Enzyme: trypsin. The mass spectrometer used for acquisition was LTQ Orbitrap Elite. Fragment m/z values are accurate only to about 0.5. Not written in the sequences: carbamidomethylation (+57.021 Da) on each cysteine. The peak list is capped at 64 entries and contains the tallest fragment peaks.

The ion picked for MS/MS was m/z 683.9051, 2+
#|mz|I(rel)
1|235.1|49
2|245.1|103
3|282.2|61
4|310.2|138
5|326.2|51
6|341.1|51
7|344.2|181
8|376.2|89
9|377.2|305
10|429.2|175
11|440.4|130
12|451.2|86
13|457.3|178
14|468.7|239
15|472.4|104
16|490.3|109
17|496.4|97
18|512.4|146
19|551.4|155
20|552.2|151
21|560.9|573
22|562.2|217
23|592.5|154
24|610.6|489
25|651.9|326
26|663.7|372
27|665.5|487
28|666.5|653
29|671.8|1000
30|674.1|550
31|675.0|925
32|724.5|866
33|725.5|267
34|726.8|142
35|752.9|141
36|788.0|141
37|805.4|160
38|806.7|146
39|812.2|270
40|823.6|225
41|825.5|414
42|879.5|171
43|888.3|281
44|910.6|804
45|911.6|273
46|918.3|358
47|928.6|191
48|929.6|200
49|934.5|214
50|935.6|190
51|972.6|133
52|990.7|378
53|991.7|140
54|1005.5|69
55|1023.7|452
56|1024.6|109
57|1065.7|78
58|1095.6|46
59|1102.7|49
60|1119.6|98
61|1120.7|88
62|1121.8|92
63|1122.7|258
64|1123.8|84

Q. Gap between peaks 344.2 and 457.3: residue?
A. The residue mass of leucine or isoleucine (L/I) is 113.1, which matches the gap of 113.1.

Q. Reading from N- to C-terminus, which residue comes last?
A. Residue: lysine (K).

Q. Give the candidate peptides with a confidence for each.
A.
1) FPVISVPHLPEK(+4) (almost certain)

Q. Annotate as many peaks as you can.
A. precursor-H2O²⁺ at 675.0; y6 at 724.5; y8 at 910.6; y11²⁺ at 610.6; y9 at 1023.7; b9 at 990.7; y3 at 377.2; y8 M+1 at 911.6; y6 M+1 at 725.5; y10 at 1122.7; y7 at 823.6; y10²⁺ at 562.2; b3 at 344.2; b4 at 457.3; y9²⁺ at 512.4; b9 M+1 at 991.7; b9-H2O at 972.6; y9 M+1 at 1024.6; y4 at 490.3; y4-H2O at 472.4; b2 at 245.1; y10 M+1 at 1123.8; b3-H2O at 326.2

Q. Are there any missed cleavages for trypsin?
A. Missed cleavages: none.

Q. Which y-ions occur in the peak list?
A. y3, y4, y6, y7, y8, y9, y10 and y11.

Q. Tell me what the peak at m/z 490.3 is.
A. Peak m/z 490.3 -> y4: the last 4 residues (LPEK), charge 1+.